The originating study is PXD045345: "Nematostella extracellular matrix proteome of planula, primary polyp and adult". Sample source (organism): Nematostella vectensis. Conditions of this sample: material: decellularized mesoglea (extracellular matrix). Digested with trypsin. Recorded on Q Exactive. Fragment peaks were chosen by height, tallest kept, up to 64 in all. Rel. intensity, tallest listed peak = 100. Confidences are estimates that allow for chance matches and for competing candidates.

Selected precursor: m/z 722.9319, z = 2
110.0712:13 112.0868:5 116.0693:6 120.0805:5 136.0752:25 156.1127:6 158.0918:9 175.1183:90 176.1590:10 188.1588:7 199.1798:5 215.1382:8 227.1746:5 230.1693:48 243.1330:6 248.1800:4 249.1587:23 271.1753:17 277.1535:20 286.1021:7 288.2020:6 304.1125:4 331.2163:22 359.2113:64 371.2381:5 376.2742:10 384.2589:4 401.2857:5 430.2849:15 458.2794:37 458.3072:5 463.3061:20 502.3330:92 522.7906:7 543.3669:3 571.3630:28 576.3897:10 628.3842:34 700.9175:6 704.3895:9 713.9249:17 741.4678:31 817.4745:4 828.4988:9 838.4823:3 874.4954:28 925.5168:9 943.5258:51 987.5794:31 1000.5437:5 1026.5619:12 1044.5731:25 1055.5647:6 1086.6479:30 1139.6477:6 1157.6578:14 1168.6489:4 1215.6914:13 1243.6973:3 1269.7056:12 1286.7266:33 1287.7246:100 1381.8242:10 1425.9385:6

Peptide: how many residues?
It has 11 residues.

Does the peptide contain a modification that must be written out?
Yep: a TMT 6/10/11-plex tag on the N-terminus.

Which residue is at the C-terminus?
R = arginine.

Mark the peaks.
175.1183 y1 +R, 288.2020 y2 +I, 401.2857 y3 +L, 502.3330 y4 +T, 704.3895 y6 +SD, 817.4745 y7 +I, 874.4954 y8 +G, 987.5794 y9 +L, 1086.6479 y10 +V, 359.2113 b1 +[+229.1629]-E, 458.2794 b2 +V, 571.3630 b3 +L, 628.3842 b4 +G, 741.4678 b5 +I, 828.4988 b6 +S, 943.5258 b7 +D, 1044.5731 b8 +T, 1157.6578 b9 +L, 158.0918 y1-NH3, 271.1753 y2-NH3, 384.2589 y3-NH3, 925.5168 b7-H2O, 1026.5619 b8-H2O, 1139.6477 b9-H2O, 331.2163 a1, 430.2849 a2, 543.3669 a3, 713.9249 prec-H2O++, 199.1798 int LI-CO, 215.1382 int TL, 227.1746 int LI, 286.1021 int SDT-H2O, 304.1125 int SDT, 112.0868 imm. R-NH3, 230.1693 whole tag

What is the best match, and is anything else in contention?
[+229.1629]-EVLGISDTLIR (very high)

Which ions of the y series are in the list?
y1, y2, y3, y4, y6, y7, y8, y9 and y10.

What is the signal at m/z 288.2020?
m/z 288.2020 is identified as y2, representing the last 2 residues (IR), charge 1+.